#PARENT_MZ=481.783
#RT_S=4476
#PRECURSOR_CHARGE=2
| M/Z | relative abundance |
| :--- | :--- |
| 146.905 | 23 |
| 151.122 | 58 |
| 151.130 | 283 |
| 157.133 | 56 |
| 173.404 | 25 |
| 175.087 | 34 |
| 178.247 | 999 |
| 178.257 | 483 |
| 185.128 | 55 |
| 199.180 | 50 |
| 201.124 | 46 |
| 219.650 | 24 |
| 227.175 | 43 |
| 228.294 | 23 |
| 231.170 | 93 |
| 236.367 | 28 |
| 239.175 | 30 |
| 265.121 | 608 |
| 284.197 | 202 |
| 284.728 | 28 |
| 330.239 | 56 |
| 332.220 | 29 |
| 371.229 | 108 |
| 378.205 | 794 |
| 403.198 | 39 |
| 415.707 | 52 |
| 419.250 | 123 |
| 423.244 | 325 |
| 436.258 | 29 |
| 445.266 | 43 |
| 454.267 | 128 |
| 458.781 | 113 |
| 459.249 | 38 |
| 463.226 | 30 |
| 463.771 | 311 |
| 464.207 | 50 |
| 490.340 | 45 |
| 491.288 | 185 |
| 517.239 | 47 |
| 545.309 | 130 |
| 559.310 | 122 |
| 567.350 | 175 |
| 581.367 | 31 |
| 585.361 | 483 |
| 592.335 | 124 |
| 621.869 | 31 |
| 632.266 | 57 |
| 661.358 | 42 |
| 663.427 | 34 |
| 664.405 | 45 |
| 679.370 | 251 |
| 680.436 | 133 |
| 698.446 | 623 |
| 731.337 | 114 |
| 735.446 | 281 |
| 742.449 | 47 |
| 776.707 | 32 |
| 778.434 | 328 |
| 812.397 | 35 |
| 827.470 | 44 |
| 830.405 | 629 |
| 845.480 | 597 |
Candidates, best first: {"ALVSTIIM(ox)V": "99%"}
Modified residues: oxidation on M8 | Elemental formula: C43H79N9O13S | Calculated monoisotopic mass: 961.5518 Da | Explained intensity: 50% | Backbone bonds with an ion: 7 of 8 | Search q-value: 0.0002 | Source protein: Protein orai-2 (ORAI2, Q96SN7) | Species: Homo sapiens | Neutral mass: 961.551 Da
Annotation: 157.133 [a_2], 185.128 [b_2], 199.180 [int II-CO], 201.124 [y_2-CH4SO], 227.175 [int II], 265.121 [y_2], 284.197 [b_3], 371.229 [b_4], 378.205 [y_3], 454.267 [b_5-H2O], 491.288 [y_4], 567.350 [b_6-H2O], 585.361 [b_6], 592.335 [y_5], 661.358 [y_6-H2O], 679.370 [y_6], 680.436 [b_7-H2O], 698.446 [b_7], 778.434 [y_7], 827.470 [b_8-H2O], 845.480 [b_8]

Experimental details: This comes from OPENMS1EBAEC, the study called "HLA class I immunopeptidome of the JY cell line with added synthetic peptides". Sample from Homo sapiens. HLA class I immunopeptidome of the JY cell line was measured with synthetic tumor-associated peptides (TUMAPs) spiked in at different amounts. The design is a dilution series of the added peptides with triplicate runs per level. Conditions of this sample: strain: JY cell line. A protease was not used on the sample before the peptides were measured. Peptides were fragmented with CID.